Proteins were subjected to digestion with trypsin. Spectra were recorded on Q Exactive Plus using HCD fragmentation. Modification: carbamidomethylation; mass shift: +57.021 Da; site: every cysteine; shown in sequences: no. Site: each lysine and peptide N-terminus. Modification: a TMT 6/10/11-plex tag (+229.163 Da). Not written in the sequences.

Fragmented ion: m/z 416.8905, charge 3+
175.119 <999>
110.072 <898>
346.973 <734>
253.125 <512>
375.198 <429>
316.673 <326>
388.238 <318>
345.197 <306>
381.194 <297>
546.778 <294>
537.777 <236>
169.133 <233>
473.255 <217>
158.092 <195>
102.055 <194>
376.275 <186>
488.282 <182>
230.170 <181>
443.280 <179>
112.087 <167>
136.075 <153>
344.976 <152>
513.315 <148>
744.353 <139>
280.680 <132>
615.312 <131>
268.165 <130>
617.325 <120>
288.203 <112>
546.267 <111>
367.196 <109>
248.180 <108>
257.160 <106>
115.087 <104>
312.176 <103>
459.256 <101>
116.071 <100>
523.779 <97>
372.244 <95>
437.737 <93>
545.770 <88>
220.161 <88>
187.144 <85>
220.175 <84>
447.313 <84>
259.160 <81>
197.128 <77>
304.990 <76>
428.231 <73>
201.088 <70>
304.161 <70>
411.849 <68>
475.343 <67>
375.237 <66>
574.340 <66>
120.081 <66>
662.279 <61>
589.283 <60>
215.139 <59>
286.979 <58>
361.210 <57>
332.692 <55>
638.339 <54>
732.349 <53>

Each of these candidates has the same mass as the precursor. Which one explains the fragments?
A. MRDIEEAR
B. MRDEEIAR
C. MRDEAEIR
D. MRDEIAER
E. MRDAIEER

(D)
Per candidate, the matched b and y ions number 9 for A, 9 for B, 10 for C, 13 for D and 9 for E.

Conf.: 0.99
Assigned peaks: y1 = 175.119; y3 = 375.198; b3 2+ = 316.673; b4 2+ = 381.194; b7 2+ = 537.777; b6 2+ = 473.255; y1-NH3 = 158.092; immonium E = 102.055; y4 = 488.282; cleaved tag = 230.170; immonium R-NH3 = 112.087; b4-NH3 = 744.353; b3-NH3 = 615.312; y5 = 617.325; b5 2+ = 437.737; b2 2+ = 259.160; y2 = 304.161; b1 = 361.210; y6 = 732.349